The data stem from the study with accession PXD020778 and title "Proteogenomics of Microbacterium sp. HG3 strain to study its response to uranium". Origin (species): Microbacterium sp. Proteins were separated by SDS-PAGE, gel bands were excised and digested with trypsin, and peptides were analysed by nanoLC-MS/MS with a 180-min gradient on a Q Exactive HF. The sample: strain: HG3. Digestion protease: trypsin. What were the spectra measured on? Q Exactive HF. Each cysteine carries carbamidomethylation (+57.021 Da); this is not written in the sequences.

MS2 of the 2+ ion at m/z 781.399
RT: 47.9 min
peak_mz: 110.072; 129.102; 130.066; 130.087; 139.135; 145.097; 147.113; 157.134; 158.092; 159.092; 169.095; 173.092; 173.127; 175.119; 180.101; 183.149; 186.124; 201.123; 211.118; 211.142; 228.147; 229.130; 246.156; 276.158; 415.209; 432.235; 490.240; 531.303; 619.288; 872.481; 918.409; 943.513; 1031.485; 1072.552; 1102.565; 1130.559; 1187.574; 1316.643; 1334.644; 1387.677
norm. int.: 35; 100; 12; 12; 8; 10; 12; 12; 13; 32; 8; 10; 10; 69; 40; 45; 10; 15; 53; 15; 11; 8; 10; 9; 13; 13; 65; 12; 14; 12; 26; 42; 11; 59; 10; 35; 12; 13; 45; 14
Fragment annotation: 158.092 = y1-NH3, 159.092 = immonium W, 175.119 = y1, 211.118 = b2-NH3, 228.147 = b2, 229.130 = y2-NH3, 246.156 = y2, 415.209 = y3-NH3, 432.235 = y3, 490.240 = b4, 531.303 = y4, 619.288 = b5, 872.481 = y7, 918.409 = b8, 943.513 = y8, 1031.485 = b9, 1072.552 = y9, 1102.565 = a10, 1130.559 = b10, 1187.574 = y10, 1316.643 = b11, 1334.644 = y11, 1387.677 = b12
Top hit: ARFDEANNIVWAR - 0.99
Precursor neutral mass: 1560.783 Da; Order not fixed by the main ion series: A1-R2